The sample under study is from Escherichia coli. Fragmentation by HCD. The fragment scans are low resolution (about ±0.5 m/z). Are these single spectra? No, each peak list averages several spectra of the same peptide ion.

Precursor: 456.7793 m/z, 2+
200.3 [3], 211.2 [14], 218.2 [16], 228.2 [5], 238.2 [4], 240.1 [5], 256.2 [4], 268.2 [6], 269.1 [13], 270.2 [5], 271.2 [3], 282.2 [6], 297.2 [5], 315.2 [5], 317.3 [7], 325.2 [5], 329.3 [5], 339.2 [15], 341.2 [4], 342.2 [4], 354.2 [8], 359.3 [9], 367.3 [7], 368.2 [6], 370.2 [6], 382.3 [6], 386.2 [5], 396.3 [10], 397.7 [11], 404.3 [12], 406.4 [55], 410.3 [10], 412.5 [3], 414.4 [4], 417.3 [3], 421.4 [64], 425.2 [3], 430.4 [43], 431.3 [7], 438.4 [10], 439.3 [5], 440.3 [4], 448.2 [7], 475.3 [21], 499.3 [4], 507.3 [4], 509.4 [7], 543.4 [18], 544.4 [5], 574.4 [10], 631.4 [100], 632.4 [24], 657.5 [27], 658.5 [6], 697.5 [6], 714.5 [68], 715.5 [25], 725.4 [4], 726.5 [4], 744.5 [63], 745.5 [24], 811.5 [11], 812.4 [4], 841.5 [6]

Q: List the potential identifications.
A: APLGVASVAK
ID confidence: confident, 99%

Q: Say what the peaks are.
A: 631.4 = y7 | 421.4 = y9 2+ | 744.5 = y8 | 745.5 = y8 isotope | 632.4 = y7 isotope | 475.3 = y5 | 218.2 = y2 | 339.2 = b4 | 404.3 = y4 | 438.4 = b5 | 410.3 = a5 | 574.4 = y6 | 509.4 = b6 | 317.3 = y3 | 282.2 = b3 | 841.5 = y9 | 386.2 = y4-H2O | 726.5 = y8-H2O | 200.3 = y2-H2O

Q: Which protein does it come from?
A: Glycerate 3-kinase (glxK, P77364), residues 304 to 313.

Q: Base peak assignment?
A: Peak at m/z 631.4, assigned y7: the last 7 residues (GVASVAK), charge 1+.

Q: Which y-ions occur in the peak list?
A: y2, y3, y4, y5, y6, y7, y8 and y9.